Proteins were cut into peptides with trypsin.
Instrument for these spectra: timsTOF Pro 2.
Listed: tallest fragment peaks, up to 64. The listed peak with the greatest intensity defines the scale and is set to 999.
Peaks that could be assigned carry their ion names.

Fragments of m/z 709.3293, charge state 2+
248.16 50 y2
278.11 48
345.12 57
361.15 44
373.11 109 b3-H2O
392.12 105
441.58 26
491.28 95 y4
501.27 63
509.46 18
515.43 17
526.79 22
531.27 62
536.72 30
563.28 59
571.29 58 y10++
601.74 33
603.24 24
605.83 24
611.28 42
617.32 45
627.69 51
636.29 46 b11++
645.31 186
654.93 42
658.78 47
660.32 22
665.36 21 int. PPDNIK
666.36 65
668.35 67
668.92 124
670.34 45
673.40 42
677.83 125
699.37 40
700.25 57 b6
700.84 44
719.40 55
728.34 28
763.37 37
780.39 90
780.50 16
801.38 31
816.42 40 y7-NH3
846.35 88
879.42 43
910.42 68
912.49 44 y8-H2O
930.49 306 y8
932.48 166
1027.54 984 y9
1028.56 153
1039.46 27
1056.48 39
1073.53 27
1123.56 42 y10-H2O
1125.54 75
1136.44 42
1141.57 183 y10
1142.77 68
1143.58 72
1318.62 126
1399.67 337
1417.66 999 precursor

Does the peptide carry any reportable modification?
Yes, it is modified: oxidation on M2.

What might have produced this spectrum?
EM(ox)NPPDNIKDTK (99%)

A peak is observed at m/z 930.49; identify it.
m/z 930.49 is identified as y8, representing the last 8 residues (PDNIKDTK), charge 1+.